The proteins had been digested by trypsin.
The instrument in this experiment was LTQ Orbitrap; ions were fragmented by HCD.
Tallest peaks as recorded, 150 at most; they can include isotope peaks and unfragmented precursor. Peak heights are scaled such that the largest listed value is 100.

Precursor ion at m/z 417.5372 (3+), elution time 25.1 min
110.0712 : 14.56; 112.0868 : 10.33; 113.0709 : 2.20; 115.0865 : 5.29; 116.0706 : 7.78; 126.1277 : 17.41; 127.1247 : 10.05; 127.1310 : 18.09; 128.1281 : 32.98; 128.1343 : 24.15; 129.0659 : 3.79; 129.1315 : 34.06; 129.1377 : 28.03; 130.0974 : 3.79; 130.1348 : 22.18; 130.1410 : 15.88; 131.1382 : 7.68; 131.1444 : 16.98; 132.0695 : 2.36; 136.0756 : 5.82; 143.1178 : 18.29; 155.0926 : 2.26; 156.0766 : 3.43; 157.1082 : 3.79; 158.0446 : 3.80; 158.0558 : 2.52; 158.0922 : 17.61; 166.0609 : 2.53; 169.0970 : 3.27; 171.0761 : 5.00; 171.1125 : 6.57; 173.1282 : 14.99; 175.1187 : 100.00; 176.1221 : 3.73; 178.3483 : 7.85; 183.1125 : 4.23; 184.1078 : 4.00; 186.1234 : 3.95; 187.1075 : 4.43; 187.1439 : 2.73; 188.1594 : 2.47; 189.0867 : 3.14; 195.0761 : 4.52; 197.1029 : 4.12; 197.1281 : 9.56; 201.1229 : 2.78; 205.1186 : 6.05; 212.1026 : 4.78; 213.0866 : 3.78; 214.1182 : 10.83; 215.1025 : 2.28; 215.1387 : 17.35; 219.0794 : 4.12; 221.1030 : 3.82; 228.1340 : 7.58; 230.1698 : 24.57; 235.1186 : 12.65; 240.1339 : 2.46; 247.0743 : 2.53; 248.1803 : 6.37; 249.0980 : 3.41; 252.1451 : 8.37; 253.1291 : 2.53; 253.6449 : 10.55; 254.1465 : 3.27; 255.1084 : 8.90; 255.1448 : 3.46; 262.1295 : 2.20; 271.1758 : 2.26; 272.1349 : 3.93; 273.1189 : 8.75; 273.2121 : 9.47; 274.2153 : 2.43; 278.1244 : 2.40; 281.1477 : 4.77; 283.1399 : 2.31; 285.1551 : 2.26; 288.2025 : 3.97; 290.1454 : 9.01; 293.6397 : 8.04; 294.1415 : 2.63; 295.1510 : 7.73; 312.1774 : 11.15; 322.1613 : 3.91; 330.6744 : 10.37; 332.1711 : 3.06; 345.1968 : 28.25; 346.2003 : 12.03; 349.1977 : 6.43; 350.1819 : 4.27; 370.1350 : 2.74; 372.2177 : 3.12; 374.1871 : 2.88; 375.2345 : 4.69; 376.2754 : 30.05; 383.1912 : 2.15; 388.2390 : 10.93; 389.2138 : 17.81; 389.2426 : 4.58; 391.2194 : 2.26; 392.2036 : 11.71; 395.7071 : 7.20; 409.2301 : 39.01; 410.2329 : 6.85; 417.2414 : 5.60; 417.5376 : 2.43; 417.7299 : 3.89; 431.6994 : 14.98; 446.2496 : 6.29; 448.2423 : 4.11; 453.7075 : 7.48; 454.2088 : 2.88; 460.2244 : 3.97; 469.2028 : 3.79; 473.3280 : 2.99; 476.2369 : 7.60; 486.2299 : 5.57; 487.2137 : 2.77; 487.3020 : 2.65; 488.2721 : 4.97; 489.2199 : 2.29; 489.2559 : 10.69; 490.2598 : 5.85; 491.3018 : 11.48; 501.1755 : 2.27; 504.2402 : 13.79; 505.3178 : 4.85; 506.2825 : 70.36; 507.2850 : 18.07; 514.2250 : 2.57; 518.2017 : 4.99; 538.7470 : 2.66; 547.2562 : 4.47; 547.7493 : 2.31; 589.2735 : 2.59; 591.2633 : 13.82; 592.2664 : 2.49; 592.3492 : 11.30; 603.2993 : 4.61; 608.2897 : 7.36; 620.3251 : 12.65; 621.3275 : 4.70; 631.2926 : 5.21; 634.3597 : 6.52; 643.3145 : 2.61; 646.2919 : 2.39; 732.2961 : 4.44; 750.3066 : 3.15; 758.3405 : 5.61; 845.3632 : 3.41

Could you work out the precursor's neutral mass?
1249.590 Da, found by subtracting 1.00728 from the m/z and multiplying the difference by 3.

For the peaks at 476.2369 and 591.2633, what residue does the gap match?
The peaks are 115.0264 apart, matching aspartate (D) with residue mass 115.0269.

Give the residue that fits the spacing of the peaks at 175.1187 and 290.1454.
The spacing comes out at 115.0267. That corresponds to aspartate (D), residue mass 115.0269.

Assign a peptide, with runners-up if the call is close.
(tmt)-DMDRDVDR
Conf.: confident, 99%

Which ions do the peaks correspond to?
immonium R-NH3: 112.0868
reporter: 126.1277
reporter: 127.1247
reporter: 127.1310
reporter: 128.1281
reporter: 128.1343
reporter: 129.1315
reporter: 129.1377
reporter: 130.1348
reporter: 130.1410
reporter: 131.1382
reporter: 131.1444
y1-H2O+: 157.1082
y1-NH3+: 158.0922
y1+: 175.1187
y1+ iso1: 176.1221
tag ion: 230.1698
y2-H2O+: 272.1349
y2-NH3+: 273.1189
y2+: 290.1454
y5-NH3++: 322.1613
y5++: 330.6744
b1+: 345.1968
b1+ iso1: 346.2003
b4++: 374.1871
y3+: 389.2138
prec+++: 417.5376
b5++: 431.6994
a2+: 448.2423
y7++: 453.7075
y7++ iso1: 454.2088
b2+: 476.2369
y4-H2O+: 486.2299
y4-NH3+: 487.2137
y4+: 504.2402
int(MDRD): 518.2017
b7++: 538.7470
b3+: 591.2633
b3+ iso1: 592.2664
y5-NH3+: 643.3145
y6-NH3+: 758.3405
b5-NH3+: 845.3632

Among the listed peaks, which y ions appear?
y1, y2, y3, y4, y5 and y7.